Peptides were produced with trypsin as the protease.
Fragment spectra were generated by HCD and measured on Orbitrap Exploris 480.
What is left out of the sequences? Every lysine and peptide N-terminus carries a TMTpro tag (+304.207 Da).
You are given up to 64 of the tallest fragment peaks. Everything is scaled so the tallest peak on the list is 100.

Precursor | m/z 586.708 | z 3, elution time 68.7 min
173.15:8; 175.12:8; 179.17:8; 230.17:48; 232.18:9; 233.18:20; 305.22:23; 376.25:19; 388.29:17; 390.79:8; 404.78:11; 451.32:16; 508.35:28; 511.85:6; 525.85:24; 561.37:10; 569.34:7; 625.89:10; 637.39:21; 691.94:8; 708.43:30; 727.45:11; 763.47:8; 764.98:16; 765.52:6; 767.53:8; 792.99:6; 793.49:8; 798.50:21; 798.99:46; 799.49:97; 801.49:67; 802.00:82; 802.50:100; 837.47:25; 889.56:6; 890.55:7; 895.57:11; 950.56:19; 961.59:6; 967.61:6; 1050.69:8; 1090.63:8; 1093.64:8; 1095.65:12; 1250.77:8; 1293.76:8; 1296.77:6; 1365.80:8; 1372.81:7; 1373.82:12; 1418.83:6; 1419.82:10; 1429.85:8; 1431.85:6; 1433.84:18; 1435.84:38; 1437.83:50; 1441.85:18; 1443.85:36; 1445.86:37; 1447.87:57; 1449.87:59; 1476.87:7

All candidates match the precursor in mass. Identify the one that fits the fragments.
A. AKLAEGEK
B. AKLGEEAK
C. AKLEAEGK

AKLEAEGK, option C.

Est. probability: 0.99
Marked peaks:
m/z 708.43: y_4
m/z 508.35: y_2
m/z 837.47: y_5
m/z 525.85: b_4^2
m/z 305.22: cleaved tag
m/z 637.39: y_3
m/z 950.56: y_6
m/z 376.25: b_1
m/z 451.32: y_1
m/z 404.78: b_2^2
m/z 625.89: b_6^2
m/z 561.37: b_5^2
m/z 1050.69: b_4
m/z 691.94: y_7^2
m/z 1250.77: b_6